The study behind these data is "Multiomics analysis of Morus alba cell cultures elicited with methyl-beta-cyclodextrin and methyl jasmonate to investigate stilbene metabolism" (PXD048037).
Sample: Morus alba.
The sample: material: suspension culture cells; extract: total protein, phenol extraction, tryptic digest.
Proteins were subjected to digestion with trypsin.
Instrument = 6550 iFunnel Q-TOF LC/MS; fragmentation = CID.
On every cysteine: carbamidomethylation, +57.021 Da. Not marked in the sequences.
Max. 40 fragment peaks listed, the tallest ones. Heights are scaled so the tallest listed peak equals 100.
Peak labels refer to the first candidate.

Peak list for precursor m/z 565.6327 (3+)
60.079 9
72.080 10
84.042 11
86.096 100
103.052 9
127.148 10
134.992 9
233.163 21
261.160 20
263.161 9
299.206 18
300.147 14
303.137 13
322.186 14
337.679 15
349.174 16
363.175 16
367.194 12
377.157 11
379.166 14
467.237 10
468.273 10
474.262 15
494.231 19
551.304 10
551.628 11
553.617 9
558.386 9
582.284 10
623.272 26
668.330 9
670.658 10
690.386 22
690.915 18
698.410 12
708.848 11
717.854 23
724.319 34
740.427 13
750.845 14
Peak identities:
y2 +FR: 322.19
y4 +DG: 494.23
y5 +E: 623.27
y6 +T: 724.32
y13 2+: 668.33
y14 2+ +V: 717.85
b2 +IF: 261.16
b5 +VGG: 474.26
y5-H2O 2+: 303.14
y14-H2O 2+: 708.85
a2: 233.16
imm V: 72.08
imm L/I: 86.10
Interpretation: IFVGGLPSSLTEDGFR
Confidence in the match: 0.90
Elemental formula: C77H119N19O24
Theoretical neutral mass: 1693.8675 Da
Precursor error: +5.1 ppm
Matched intensity: 49%
Backbone bonds with an ion: 7 of 15
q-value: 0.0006
Protein match: DAZ-associated protein 1 (L484_005944, W9QSX8)
Precursor neutral mass: 1693.876 Da
Order not fixed by the main ion series: I1-F2, L6-L10, D13-G14, F15-R16